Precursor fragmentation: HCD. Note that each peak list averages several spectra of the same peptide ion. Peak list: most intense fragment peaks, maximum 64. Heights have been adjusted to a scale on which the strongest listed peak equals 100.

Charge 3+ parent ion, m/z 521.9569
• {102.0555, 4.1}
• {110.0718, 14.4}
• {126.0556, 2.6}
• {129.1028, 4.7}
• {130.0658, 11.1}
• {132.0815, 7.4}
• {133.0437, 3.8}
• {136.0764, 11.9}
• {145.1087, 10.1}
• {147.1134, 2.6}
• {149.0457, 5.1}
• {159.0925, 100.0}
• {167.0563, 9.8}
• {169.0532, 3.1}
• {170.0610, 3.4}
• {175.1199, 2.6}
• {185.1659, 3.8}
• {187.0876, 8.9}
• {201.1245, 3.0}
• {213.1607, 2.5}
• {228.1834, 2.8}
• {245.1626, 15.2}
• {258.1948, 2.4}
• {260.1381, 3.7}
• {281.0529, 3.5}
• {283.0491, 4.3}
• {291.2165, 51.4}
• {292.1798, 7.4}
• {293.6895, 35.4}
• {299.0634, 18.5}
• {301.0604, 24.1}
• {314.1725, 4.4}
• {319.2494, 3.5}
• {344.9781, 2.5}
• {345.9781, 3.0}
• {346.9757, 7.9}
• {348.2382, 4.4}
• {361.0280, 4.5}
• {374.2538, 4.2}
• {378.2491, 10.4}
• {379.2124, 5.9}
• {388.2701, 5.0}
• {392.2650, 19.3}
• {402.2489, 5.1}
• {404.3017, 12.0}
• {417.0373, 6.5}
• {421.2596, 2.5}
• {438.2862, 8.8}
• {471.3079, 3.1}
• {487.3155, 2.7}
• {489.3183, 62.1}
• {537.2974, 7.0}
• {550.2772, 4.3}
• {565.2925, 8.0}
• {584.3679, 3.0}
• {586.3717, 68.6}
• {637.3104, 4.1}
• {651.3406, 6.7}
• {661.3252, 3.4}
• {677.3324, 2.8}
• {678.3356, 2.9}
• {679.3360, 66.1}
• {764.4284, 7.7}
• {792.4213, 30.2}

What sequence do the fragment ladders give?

The 3+ precursor ion, m/z 521.9569, has neutral mass 1562.849 Da.

y series, C-terminal end first, starting from the mass of water plus a proton (19.018):
y1 291.2165: +272.1987 = K(+144.10)
y2 392.2650: +101.0485 = T
y3 489.3183: +97.0533 = P
y4 586.3717: +97.0534 = P
From the final y ion to the whole peptide (MH+): 977.48 = a gap, left open

Here is the b series, read from the N-terminus and starting from a proton (1.007):
b1 292.1798: +291.1725 = F with the terminal +144.10
b2 379.2124: +87.0326 = S
b3 565.2925: +186.0801 = W
b4 679.3360: +114.0435 = N
b5 792.4213: +113.0853 = L/I

b 792.4213 plus y 586.3717 differs from the neutral mass plus two protons by 186.07 = W

The matched sequence, (+144.10)-FSWNLWPPTK(+144.10), has a theoretical mass of 1562.849 Da. The masses do not tell L from I, so that choice is not read from the ladders.

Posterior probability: 99%
Peaks accounted for:
145.1087 → whole tag
159.0925 → immonium W
245.1626 → y3++
291.2165 → y1
292.1798 → b1
293.6895 → y4++
374.2538 → y2-H2O
379.2124 → b2
392.2650 → y2
471.3079 → y3-H2O
489.3183 → y3
537.2974 → a3
565.2925 → b3
586.3717 → y4
651.3406 → a4
661.3252 → b4-H2O
679.3360 → b4
764.4284 → a5
792.4213 → b5